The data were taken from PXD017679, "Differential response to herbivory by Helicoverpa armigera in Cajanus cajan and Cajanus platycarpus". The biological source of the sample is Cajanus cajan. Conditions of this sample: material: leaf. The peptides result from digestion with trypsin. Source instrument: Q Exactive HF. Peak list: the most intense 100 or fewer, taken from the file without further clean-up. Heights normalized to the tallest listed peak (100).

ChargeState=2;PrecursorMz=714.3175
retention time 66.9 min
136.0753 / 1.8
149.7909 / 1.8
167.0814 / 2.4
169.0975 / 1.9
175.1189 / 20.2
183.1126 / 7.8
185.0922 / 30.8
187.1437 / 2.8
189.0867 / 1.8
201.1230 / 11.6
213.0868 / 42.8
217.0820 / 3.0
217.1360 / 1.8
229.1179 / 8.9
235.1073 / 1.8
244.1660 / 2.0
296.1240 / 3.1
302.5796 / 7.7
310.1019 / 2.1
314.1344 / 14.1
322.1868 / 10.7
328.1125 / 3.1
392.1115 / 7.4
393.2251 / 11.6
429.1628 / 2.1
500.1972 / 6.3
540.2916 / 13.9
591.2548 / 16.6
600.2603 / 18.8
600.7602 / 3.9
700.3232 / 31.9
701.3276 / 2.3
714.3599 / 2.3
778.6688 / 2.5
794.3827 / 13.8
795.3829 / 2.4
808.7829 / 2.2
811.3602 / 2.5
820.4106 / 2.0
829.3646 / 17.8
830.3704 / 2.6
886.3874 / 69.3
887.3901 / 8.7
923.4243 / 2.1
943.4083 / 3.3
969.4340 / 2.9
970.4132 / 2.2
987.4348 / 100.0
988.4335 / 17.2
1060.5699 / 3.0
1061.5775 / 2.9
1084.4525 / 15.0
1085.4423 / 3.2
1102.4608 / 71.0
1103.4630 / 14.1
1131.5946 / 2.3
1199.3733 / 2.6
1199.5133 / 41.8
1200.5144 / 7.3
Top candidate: IDPDTGEC(+57.02)FAFR (confidence 99%)
Modifications: carbamidomethylation on C8
Molecular formula: C62H90N16O21S
From protein: Carotenoid cleavage dioxygenase 4 (KK1_044934, A0A151QVB4)
Species: Cajanus cajan
Neutral mass: 1426.620 Da
Peak labels: 175.1189 y1 | 322.1868 y2 | 393.2251 y3 | 540.2916 y4 | 700.3232 y5 | 829.3646 y6 | 886.3874 y7 | 987.4348 y8 | 1102.4608 y9 | 1199.5133 y10 | 600.2603 y10(2+) | 229.1179 b2 | 811.3602 y6-H2O | 970.4132 y8-NH3 | 1084.4525 y9-H2O | 1085.4423 y9-NH3 | 591.2548 y10-H2O(2+) | 201.1230 a2 | 185.0922 internal-DP-CO | 189.0867 internal-DT-CO | 213.0868 internal-DP | 217.0820 internal-DT | 296.1240 internal-PDT-H2O | 314.1344 internal-PDT | 328.1125 internal-DPD | 429.1628 internal-DPDT | 500.1972 internal-PDTGE | 600.7602 y10(2+) iso1 | 701.3276 y5 iso1 | 830.3704 y6 iso1 | 887.3901 y7 iso1 | 988.4335 y8 iso1 | 1103.4630 y9 iso1 | 1200.5144 y10 iso1